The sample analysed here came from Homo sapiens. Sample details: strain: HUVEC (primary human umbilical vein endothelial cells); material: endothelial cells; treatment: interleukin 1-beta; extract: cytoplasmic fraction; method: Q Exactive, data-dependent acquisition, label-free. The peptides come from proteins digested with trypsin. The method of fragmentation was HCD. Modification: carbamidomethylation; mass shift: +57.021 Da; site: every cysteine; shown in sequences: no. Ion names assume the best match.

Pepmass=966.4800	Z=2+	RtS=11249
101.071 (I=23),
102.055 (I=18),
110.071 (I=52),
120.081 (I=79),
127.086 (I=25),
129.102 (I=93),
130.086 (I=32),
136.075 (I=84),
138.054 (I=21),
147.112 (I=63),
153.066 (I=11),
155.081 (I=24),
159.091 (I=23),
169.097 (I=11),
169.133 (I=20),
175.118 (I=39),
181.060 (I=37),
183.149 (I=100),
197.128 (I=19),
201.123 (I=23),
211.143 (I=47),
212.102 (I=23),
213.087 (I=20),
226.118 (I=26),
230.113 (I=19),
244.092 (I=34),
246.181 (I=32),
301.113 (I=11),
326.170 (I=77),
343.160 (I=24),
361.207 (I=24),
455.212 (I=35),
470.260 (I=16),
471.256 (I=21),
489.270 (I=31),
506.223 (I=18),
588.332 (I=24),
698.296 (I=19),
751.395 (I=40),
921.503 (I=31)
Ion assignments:
y1-H2O+ 129.102
immonium Y 136.075
internal PLD 326.170
y1+ 147.112
y6+ 751.395
internal PLDE 455.212
y2+ 246.181
y1-NH3+ 130.086
y8+ 921.503
y4+ 489.270
y5+ 588.332
y3+ 361.207
internal VQD 343.160
a1+ 101.071
y4-H2O+ 471.256
immonium E 102.055
internal YVQD 506.223
Candidate: QAIPLDEN[+0.9840]EGIYVQDVK (0.65); alternatively Q[+0.9840]AIPLDENEGIYVQDVK (0.20); alternatively QAIPLDENEGIYVQDVK picked at isotope +1 (0.05)
Source protein: Major vault protein (MVP, Q14764)
Protein positions: 378-394
Protein's organism: Homo sapiens